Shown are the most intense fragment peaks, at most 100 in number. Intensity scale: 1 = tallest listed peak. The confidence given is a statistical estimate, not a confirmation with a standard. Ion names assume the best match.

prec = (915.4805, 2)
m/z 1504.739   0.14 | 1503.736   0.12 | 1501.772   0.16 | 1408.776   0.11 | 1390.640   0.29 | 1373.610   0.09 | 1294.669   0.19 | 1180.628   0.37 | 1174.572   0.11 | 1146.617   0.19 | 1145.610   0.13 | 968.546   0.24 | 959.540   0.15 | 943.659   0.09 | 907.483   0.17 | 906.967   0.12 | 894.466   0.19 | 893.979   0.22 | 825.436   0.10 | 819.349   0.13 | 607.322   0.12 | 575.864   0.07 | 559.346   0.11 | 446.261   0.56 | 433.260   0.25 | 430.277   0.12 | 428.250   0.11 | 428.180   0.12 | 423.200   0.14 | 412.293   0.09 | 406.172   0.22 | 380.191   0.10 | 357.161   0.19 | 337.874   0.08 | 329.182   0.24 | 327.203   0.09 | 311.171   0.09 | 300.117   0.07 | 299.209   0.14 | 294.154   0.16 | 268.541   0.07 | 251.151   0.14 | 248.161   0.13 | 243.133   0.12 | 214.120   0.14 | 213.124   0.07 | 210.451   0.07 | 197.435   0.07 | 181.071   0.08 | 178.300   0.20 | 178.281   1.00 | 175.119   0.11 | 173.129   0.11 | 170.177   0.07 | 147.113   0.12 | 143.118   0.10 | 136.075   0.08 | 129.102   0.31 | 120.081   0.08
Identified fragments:
- y1, 147.113
- y2, 248.161
- y4, 446.261
- y5, 559.346
- y9, 959.540
- y10, 1145.610
- y13, 1501.772
- b3, 329.182
- y1-H2O, 129.102
- y4-H2O, 428.250
- b3-H2O, 311.171
- precursor-NH3²⁺, 906.967
- int PMQ, 357.161
Peptide: KAEPMQWASLELPTTK
Confidence: probable
Next best: none
Molecular formula: C82H132N20O25S
Calculated monoisotopic mass: 1828.9393 Da
Precursor error: +3.9 ppm
Intensity explained: 26%
Cleavages seen: 7 of 15
Protein: Cysteine and histidine-rich domain-containing protein 1 (Chordc1, Q9D1P4)
Measured neutral mass: 1828.946 Da
Order not fixed by the main ion series: K1-E3, P4-Q6, A8-E11, P13-T14

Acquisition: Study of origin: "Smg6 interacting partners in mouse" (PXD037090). This sample is of Mus musculus origin. The proteins underwent trypsin digestion. Spectra were recorded on LTQ Orbitrap Elite using HCD fragmentation.